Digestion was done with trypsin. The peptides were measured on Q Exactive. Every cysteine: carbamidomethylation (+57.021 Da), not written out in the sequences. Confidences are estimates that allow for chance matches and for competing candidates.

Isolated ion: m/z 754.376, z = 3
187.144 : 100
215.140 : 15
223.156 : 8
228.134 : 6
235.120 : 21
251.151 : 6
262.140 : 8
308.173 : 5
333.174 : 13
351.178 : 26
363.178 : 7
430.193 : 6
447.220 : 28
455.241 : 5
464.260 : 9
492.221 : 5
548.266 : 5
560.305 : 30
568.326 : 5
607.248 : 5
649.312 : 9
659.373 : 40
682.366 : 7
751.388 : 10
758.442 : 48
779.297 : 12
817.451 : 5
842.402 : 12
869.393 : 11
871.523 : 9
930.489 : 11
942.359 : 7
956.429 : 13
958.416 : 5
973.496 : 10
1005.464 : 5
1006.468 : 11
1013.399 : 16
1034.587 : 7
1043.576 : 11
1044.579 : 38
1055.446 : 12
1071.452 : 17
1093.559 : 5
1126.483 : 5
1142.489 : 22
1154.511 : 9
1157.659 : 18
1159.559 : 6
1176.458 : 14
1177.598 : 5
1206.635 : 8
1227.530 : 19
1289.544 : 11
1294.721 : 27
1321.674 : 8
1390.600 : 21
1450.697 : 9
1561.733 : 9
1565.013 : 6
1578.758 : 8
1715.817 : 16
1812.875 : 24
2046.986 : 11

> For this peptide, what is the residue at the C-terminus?
Lysine [K].

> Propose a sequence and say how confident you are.
TIYAPHQEN(deam)GDYIVVINADK (confident)

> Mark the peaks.
187.14 = a2; 215.14 = b2; 228.13 = internal-IN; 235.12 = internal-PH; 262.14 = y2; 333.17 = y3; 363.18 = internal-PHQ; 430.19 = y4-17; 447.22 = y4; 492.22 = internal-PHQE; 560.31 = y5; 607.25 = internal-PHQEN(deam); 659.37 = y6; 758.44 = y7; 842.40 = b15-18^2; 871.52 = y8; 1034.59 = y9; 1206.64 = y11; 1227.53 = b11; 1321.67 = y12; 1390.60 = b12; 1450.70 = y13; 1561.73 = y14-17; 1578.76 = y14; 1715.82 = y15; 1812.88 = y16; 2046.99 = y18

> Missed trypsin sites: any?
No missed cleavages.

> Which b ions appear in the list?
b2, b11 and b12.